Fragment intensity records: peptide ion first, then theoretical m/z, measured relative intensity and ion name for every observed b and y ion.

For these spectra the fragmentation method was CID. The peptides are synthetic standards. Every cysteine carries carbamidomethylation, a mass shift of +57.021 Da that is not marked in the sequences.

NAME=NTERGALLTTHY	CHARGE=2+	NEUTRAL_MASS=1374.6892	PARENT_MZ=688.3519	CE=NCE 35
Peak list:
216.098		7 "b2"
315.154		1 "b6^2"
319.140		437 "y2"
345.140		7 "b3"
371.696		6 "b7^2"
374.205		1 "y6^2"
420.188		201 "y3"
428.238		20 "b8^2"
438.235		6 "y8^2"
478.762		13 "b9^2"
501.242		67 "b4"
516.285		138 "y9^2"
521.235		322 "y4"
529.285		15 "b10^2"
558.263		38 "b5"
580.807		51 "y10^2"
597.815		801 "b11^2"
629.300		88 "b6"
631.330		24 "y11^2"
634.320		136 "y5"
742.384		235 "b7"
747.404		63 "y6"
818.441		10 "y7"
855.468		553 "b8"
875.462		62 "y8"
956.516		418 "b9"
1031.563		35 "y9"
1057.564		1000 "b10"
1160.606		17 "y10"
1194.623		23 "b11"

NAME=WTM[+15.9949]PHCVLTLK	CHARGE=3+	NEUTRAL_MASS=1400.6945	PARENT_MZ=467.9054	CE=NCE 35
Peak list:
147.113		29 "y1"
181.126		4 "y3^2"
237.668		4 "y4^2"
260.197		45 "y2"
287.202		7 "y5^2"
288.134		60 "b2"
335.144		37 "b5^2"
361.245		54 "y3"
367.217		100 "y6^2"
415.160		23 "b6^2"
435.747		167 "y7^2"
474.329		54 "y4"
484.273		543 "y8^2"
521.236		16 "b8^2"
532.222		5 "b4"
557.791		477 "y9^2"
571.760		11 "b9^2"
573.397		59 "y5"
608.315		1000 "y10^2"
628.302		227 "b10^2"
669.281		14 "b5"
733.428		122 "y6"
870.487		18 "y7"
967.539		50 "y8"
1041.464		1 "b8"
1114.575		1 "y9"
1142.512		2 "b9"

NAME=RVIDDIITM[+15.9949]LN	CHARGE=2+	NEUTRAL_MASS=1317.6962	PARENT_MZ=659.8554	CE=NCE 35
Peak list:
246.145		73 "y2"
256.177		8 "b2"
300.161		1 "b5^2"
356.703		1 "b6^2"
369.261		48 "b3"
393.180		90 "y3"
413.245		7 "b7^2"
463.769		13 "b8^2"
484.288		37 "b4"
494.228		504 "y4"
537.287		357 "b9^2"
593.829		688 "b10^2"
599.315		40 "b5"
607.312		183 "y5"
712.399		297 "b6"
720.396		22 "y6"
825.483		1000 "b7"
835.423		20 "y7"
926.531		210 "b8"
950.450		45 "y8"
1063.534		11 "y9"
1073.566		508 "b9"
1186.650		132 "b10"

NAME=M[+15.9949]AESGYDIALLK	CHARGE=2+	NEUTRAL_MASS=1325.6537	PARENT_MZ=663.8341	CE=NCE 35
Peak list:
219.080		201 "b2"
260.197		77 "y2"
348.122		296 "b3"
373.281		87 "y3"
418.250		7 "y7^2"
435.154		105 "b4"
444.318		197 "y4"
490.277		6 "y9^2"
492.176		40 "b5"
554.798		10 "y10^2"
557.402		109 "y5"
590.316		3 "y11^2"
655.239		638 "b6"
672.429		150 "y6"
770.266		60 "b7"
835.492		174 "y7"
883.350		66 "b8"
892.514		453 "y8"
954.387		59 "b9"
979.546		1000 "y9"
1067.471		109 "b10"
1108.589		449 "y10"
1179.626		47 "y11"
1180.555		120 "b11"

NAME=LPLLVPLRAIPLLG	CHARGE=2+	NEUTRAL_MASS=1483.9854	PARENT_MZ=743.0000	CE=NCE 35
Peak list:
211.144		30 "b2"
324.228		178 "b3"
399.260		456 "y4"
437.312		60 "b4"
512.344		23 "y5"
536.381		503 "b5"
543.874		86 "b10^2"
581.390		18 "y11^2"
583.381		12 "y6"
592.400		119 "b11^2"
633.433		14 "b6"
648.942		377 "b12^2"
686.458		109 "y13^2"
705.484		865 "b13^2"
902.619		20 "b8"
949.619		1000 "y9"
973.656		93 "b9"
1048.688		256 "y10"
1086.740		950 "b10"
1161.772		29 "y11"
1183.792		21 "b11"
1274.856		30 "y12"
1296.877		46 "b12"

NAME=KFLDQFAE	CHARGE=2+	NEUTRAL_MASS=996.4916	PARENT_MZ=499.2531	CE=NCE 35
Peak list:
148.060		157 "y1"
219.098		168 "y2"
276.171		29 "b2"
316.674		1 "b5^2"
366.166		158 "y3"
389.255		212 "b3"
390.208		75 "b6^2"
425.727		276 "b7^2"
494.225		1 "y4"
504.282		24 "b4"
609.251		199 "y5"
632.340		195 "b5"
722.336		80 "y6"
779.409		372 "b6"
850.446		1000 "b7"
869.404		6 "y7"

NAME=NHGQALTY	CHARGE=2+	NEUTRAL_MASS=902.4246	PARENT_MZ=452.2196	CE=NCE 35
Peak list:
182.081		532 "y1"
219.098		3 "b4^2"
252.109		12 "b2"
283.129		725 "y2"
309.131		2 "b3"
311.159		12 "b6^2"
361.683		250 "b7^2"
395.198		2 "y7^2"
396.213		62 "y3"
437.189		52 "b4"
467.250		19 "y4"
508.226		86 "b5"
595.309		4 "y5"
621.310		837 "b6"
652.330		9 "y6"
722.358		1000 "b7"
789.389		3 "y7"

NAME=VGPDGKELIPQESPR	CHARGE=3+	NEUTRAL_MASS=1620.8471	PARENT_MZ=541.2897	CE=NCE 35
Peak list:
157.097		2 "b2"
175.119		2 "y1"
254.150		1 "b3"
272.172		5 "y2"
308.656		2 "y5^2"
342.172		1 "b7^2"
357.182		1000 "y6^2"
359.204		25 "y3"
369.177		24 "b4"
398.714		24 "b8^2"
413.725		23 "y7^2"
426.198		8 "b5"
455.256		237 "b9^2"
470.267		6 "y8^2"
488.246		66 "y4"
503.782		22 "b10^2"
534.788		6 "y9^2"
554.293		13 "b6"
567.811		13 "b11^2"
598.835		2 "y10^2"
616.305		38 "y5"
627.346		22 "y11^2"
632.333		22 "b12^2"
675.849		7 "b13^2"
683.336		5 "b7"
684.859		6 "y12^2"
713.358		422 "y6"
724.375		4 "b14^2"
733.386		32 "y13^2"
761.897		29 "y14^2"
796.420		112 "b8"
826.442		4 "y7"
909.504		461 "b9"
939.526		1 "y8"
1006.557		1 "b10"
1068.568		1 "y9"
1134.615		1 "b11"

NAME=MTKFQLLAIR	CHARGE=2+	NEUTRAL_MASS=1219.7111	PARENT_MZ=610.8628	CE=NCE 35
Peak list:
175.119		33 "y1"
233.095		51 "b2"
288.203		89 "y2"
357.237		9 "y6^2"
359.240		256 "y3"
361.190		99 "b3"
375.204		21 "b6^2"
431.746		4 "b7^2"
467.265		10 "b8^2"
472.324		242 "y4"
494.819		989 "y8^2"
508.259		267 "b4"
523.807		15 "b9^2"
545.343		302 "y9^2"
585.408		255 "y5"
636.317		35 "b5"
713.467		537 "y6"
749.401		122 "b6"
860.535		1000 "y7"
862.486		200 "b7"
933.523		75 "b8"
988.630		145 "y8"
1046.607		117 "b9"
1089.678		35 "y9"

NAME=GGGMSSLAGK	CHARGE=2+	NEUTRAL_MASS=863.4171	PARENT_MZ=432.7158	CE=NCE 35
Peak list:
147.113		20 "y1"
172.072		85 "b3"
204.134		172 "y2"
238.147		1 "y5^2"
275.171		254 "y3"
303.112		217 "b4"
347.184		52 "y7^2"
375.694		157 "y8^2"
388.255		68 "y4"
390.144		108 "b5"
404.205		69 "y9^2"
475.287		237 "y5"
477.176		26 "b6"
562.320		1000 "y6"
590.260		60 "b7"
661.297		126 "b8"
693.360		85 "y7"
718.319		26 "b9"
750.381		137 "y8"
807.403		1 "y9"

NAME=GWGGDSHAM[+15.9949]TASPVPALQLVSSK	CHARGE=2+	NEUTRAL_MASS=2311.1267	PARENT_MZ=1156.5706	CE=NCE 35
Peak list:
321.177		2 "y3"
420.245		40 "y4"
473.178		21 "b5"
533.329		103 "y5"
544.217		20 "b11^2"
560.210		8 "b6"
587.733		24 "b12^2"
613.361		17 "y12^2"
636.259		12 "b13^2"
661.388		96 "y6"
697.269		186 "b7"
699.404		10 "y14^2"
734.320		7 "b15^2"
768.306		168 "b8"
774.472		91 "y7"
808.440		23 "y16^2"
826.380		28 "b17^2"
845.509		64 "y8"
876.969		81 "y17^2"
890.410		45 "b18^2"
915.341		221 "b9"
920.485		423 "y18^2"
942.562		975 "y9"
946.952		98 "b19^2"
977.999		34 "y19^2"
996.486		110 "b20^2"
1006.510		117 "y20^2"
1016.389		109 "b10"
1035.020		186 "y21^2"
1041.630		51 "y10"
1083.518		88 "b22^2"
1087.426		309 "b11"
1138.683		1000 "y11"
1174.458		178 "b12"
1225.715		574 "y12"
1271.511		36 "b13"
1296.752		178 "y13"
1370.579		683 "b14"
1397.800		247 "y14"
1467.632		23 "b15"
1538.669		30 "b16"
1544.835		159 "y15"
1615.872		165 "y16"
1651.753		93 "b17"
1752.931		16 "y17"
1779.812		61 "b18"
1839.963		12 "y18"
1892.896		45 "b19"
1954.990		7 "y19"
1991.964		79 "b20"